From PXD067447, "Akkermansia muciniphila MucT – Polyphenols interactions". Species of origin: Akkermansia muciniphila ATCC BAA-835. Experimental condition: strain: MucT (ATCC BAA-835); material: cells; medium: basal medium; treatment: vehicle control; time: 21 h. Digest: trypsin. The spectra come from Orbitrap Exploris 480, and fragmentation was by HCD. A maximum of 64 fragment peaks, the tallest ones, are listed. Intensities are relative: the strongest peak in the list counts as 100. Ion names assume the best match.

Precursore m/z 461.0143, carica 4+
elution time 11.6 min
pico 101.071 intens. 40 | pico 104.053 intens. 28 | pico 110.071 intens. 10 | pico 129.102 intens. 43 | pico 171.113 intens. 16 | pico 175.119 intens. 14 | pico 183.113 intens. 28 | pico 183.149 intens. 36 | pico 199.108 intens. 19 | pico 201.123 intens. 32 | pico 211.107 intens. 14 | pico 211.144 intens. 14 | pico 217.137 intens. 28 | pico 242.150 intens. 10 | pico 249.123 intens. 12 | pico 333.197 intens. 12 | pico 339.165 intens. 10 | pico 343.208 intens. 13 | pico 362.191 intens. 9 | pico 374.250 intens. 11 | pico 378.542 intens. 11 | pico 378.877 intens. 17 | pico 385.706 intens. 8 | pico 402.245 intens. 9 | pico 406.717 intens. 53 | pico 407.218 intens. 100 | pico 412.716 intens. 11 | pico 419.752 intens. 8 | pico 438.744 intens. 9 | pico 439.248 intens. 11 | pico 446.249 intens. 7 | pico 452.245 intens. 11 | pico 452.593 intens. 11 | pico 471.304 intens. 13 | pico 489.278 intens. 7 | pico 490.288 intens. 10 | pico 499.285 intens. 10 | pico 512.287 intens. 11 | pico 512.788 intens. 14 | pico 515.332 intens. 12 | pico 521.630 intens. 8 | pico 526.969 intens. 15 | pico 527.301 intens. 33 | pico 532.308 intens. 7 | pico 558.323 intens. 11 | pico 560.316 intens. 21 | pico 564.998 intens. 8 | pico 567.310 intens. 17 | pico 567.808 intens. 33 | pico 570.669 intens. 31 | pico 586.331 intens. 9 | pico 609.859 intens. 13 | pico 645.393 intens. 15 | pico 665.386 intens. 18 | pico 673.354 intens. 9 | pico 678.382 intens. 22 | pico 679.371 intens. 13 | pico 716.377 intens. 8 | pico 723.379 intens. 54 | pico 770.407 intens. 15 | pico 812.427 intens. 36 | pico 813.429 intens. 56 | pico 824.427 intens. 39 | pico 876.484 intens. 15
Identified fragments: 175.12: y1, 665.39: y6, 333.20: y6++, 876.48: y8, 438.74: y8++, 609.86: y11++, 678.38: y12++, 452.59: y12+++, 490.29: y13+++, 570.67: y15+++, 217.14: a2, 101.07: Imm-Q, 104.05: Imm-M, 110.07: Imm-H
Peptide: MLQLHTIKPNPGAKHR (fairly confident)
PTMs: none
Mass error: +1.5 ppm
Bonds covered: 7 of 15
Protein: Large ribosomal subunit protein uL15 (rplO, B2UQM8)
Protein positions: 1-16
Further peaks fit a co-eluting peptide: KLEQLPDGPEKK/3 at m/z 461.26, with 499.29: b4, 558.32: y5, 673.35: y6, 770.41: y7